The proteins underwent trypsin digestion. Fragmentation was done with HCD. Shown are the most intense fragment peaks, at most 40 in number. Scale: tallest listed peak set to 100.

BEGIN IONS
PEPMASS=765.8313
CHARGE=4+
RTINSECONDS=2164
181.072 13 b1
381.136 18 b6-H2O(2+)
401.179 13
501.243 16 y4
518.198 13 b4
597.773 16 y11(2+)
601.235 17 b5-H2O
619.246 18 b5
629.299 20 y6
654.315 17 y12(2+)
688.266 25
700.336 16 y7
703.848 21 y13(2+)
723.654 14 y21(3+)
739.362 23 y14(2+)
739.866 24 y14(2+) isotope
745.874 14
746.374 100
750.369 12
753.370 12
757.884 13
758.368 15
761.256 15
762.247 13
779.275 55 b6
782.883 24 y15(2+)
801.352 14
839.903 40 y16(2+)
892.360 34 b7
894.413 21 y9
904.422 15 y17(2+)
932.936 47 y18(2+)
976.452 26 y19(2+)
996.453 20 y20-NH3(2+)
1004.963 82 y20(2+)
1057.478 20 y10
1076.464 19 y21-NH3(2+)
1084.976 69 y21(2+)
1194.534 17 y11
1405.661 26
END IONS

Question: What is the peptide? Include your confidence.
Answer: (carb)-HSSYTC(cam)IC(cam)GSGENSAVLHYGHAGAPNDR
Match probability: 99%
Close rivals: none found

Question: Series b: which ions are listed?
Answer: b1, b4, b5, b6 and b7.

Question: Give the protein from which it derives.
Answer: Xaa-Pro dipeptidase (PEPD, P12955), residues 238 to 265.

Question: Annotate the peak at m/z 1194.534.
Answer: At m/z 1194.534 the ion is y11, which denotes the last 11 residues (HYGHAGAPNDR), charge 1+.

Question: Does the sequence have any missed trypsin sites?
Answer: None were missed.